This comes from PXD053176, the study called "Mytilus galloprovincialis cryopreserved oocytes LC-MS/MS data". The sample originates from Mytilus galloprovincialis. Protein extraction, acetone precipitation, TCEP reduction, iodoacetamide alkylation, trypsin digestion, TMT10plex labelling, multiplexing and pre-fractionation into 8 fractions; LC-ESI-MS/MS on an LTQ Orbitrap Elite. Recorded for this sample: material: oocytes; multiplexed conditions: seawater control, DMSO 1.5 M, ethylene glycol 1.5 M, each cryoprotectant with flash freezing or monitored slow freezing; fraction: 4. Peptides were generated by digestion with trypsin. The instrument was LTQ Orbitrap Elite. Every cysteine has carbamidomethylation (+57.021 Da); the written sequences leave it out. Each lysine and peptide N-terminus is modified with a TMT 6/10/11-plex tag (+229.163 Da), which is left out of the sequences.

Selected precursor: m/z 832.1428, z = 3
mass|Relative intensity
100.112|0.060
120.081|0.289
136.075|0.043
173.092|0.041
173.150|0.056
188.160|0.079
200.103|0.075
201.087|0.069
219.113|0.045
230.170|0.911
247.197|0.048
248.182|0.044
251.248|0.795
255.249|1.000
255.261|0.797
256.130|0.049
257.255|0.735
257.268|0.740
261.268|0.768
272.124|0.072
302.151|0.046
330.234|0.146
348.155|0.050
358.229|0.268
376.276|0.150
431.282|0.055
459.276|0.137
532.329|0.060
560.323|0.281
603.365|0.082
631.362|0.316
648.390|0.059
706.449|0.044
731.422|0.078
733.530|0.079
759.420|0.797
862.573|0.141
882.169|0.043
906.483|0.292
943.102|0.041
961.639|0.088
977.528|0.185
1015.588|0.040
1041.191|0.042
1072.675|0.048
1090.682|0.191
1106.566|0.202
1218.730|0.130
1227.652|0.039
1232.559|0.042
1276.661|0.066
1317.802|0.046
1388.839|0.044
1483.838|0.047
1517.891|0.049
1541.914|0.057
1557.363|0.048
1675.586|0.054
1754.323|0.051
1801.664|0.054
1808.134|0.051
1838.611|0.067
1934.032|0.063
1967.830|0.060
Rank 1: QTTAQFAEAVQEVEKK 99%
PTMs: only the fixed ones
Formula: C102[13C]12H187N24[15N]3O34
Mass error: +0.7 ppm
Intensity explained: 45%
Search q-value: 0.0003
Protein's organism: Mytilus galloprovincialis
Precursor neutral mass: 2493.407 Da
Annotation: 230.170 is tag ion, 759.420 is b5, 631.362 is b4, 906.483 is b6, 120.081 is imm(F), 560.323 is b3, 358.229 is b1, 1106.566 is b8, 1090.682 is y5, 977.528 is b7, 376.276 is y1, 330.234 is a1, 862.573 is y3, 459.276 is b2, 1218.730 is y6, 961.639 is y4, 603.365 is a4, 733.530 is y2, 731.422 is a5, 272.124 is int AEA, 1276.661 is b10, 532.329 is a3, 431.282 is a2, 348.155 is int FAE, 1517.891 is y9, 1072.675 is y5-H2O, 1317.802 is y7, 1388.839 is y8